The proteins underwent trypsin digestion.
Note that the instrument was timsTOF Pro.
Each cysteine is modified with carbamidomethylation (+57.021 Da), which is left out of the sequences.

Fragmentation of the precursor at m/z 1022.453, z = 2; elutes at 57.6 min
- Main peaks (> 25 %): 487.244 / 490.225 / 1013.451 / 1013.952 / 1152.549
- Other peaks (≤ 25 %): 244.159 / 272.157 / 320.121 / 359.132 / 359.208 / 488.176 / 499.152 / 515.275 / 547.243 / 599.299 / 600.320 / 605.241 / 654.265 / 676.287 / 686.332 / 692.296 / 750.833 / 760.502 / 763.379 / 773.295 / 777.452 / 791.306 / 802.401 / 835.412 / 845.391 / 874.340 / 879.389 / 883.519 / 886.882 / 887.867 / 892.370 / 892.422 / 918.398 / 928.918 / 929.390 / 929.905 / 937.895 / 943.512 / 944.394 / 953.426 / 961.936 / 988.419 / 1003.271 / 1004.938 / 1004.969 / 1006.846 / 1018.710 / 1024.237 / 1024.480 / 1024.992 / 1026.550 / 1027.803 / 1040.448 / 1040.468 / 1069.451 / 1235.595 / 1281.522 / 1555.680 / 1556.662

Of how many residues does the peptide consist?
A total of 17 residues.

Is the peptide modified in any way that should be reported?
Yes. To report: dioxidation on W4 and oxidation on M10.

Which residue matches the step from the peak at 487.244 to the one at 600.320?
The spacing comes out at 113.076. That corresponds to leucine or isoleucine (L/I), residue mass 113.084.

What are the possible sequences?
{"GITW(+31.99)GEDTLM(+15.99)EYLENPK": 0.90}

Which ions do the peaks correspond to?
244.159 (y2); 272.157 (b3); 487.244 (y4); 490.225 (b4); 547.243 (b5); 600.320 (y5); 676.287 (b6); 763.379 (y6); 773.295 (b7-H2O); 791.306 (b7); 874.340 (b8-H2O); 886.882 (y14^2); 892.370 (b8); 892.422 (y7); 1013.451 (p-H2O^2); 1013.952 (p-NH3^2); 1152.549 (y9); 1235.595 (y10-H2O); 1281.522 (b11)